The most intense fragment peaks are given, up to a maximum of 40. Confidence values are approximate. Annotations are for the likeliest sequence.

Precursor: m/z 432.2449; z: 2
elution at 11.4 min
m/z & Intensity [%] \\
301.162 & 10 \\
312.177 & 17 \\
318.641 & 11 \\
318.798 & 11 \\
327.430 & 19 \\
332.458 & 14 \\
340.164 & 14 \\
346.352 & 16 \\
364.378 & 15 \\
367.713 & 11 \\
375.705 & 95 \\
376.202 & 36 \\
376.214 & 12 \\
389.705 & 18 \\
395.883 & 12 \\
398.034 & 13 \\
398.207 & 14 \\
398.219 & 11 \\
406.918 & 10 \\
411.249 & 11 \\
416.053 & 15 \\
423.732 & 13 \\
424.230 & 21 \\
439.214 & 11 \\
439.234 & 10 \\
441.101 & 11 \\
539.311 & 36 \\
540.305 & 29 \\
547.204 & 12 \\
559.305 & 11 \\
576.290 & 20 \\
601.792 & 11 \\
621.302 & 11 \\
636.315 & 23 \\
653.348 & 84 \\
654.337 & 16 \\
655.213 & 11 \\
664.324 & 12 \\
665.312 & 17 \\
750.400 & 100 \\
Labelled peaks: 312.177: y_2 +HR, 411.249: y_3 +V, 539.311: y_4 +Q, 653.348: y_5 +N, 750.400: y_6 +P, 375.705: y_6++, 636.315: y_5-NH3, 423.732: prec-NH3++, 340.164: int(PNQ), 439.234: int(PNQV), 576.290: int(PNQVH)
First choice: LPNQVHR - high
Mods: none
Bonds covered: 5 of 6
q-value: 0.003
Measured neutral mass: 862.475 Da
Cleavage: one end was not made by the enzyme
Order taken from the database: H6-R7

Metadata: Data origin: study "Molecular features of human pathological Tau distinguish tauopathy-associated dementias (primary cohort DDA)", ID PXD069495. The sample is from Homo sapiens. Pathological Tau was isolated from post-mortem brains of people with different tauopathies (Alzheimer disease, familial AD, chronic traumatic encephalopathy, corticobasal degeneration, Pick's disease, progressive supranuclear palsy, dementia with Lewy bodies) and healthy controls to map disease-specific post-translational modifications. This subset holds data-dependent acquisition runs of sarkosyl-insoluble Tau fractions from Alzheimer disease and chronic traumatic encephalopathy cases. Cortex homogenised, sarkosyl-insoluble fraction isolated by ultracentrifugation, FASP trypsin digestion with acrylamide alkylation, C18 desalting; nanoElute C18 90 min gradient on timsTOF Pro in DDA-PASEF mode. Recorded for this sample: material: cerebral cortex; clinical group: chronic traumatic encephalopathy; extract: sarkosyl-insoluble fraction. The sample was digested using trypsin. Measurements were performed with timsTOF Pro as the instrument.